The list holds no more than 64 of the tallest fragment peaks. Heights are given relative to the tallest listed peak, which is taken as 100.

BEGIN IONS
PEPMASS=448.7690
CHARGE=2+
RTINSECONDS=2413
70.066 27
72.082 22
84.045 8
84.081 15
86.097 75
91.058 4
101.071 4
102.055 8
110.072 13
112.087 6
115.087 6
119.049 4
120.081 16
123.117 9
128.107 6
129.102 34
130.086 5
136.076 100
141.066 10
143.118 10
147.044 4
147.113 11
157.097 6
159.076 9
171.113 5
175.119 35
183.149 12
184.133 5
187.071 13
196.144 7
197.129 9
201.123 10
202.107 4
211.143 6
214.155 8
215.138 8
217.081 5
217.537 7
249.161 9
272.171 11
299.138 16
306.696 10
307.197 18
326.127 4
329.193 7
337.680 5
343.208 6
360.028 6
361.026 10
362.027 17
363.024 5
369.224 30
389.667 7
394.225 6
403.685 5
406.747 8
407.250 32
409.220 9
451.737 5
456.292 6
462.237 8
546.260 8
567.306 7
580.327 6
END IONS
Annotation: y(1) = 175.119; y(2) = 272.171; y(3) = 343.208; y(4) = 456.292; b(2) = 157.097; a(2) = 129.102; imm P = 70.066; imm V = 72.082; imm L/I = 86.097; imm R-NH3 = 112.087
Top candidate: VGGNLLAPR
Confidence in the match: high, 98%
Mods: none; Mass error: -0.6 ppm; Intensity explained: 28%; Bond coverage: 5 of 8; Source protein: Receptor-type tyrosine-protein phosphatase F (Ptprf, A2A8L5); Organism: Mus musculus

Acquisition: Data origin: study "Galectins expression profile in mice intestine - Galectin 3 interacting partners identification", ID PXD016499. Sample organism: Mus musculus. Sample details: strain: C57BL/6; material: jejunum enterocytes. Proteolysis was carried out with trypsin. Peptides were fragmented with HCD.